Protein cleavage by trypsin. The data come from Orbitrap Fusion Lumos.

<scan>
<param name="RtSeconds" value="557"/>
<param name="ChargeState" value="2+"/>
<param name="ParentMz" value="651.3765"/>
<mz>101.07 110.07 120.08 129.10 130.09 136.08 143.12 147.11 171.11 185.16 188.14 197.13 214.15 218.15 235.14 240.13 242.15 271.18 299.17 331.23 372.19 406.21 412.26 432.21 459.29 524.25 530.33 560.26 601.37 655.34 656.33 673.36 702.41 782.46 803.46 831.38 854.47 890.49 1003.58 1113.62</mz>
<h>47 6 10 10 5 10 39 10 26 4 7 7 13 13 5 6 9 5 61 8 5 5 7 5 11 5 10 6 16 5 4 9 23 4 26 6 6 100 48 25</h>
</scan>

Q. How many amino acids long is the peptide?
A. It contains 13 residues.

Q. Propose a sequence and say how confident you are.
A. GLQISTTAAQIAK
Confidence: 0.99

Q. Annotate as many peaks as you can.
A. y1 at 147.11; y2 at 218.15; y3 at 331.23; y4 at 459.29; y5 at 530.33; y6 at 601.37; y7 at 702.41; y8 at 803.46; y9 at 890.49; y10 at 1003.58; b2 at 171.11; b3 at 299.17; b4 at 412.26; y1-H2O at 129.10; y1-NH3 at 130.09; y11-H2O at 1113.62; a2 at 143.12; a3 at 271.18; LQ-CO internal at 214.15; LQ internal at 242.15; TAAQ internal at 372.19; imm Q at 101.07

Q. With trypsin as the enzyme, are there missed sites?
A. There are none.

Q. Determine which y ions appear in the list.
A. y1, y2, y3, y4, y5, y6, y7, y8, y9 and y10.

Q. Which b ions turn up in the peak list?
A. b2, b3 and b4.

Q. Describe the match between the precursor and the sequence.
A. The calculated m/z equals 651.3748; accordingly, the error equals +2.6 ppm.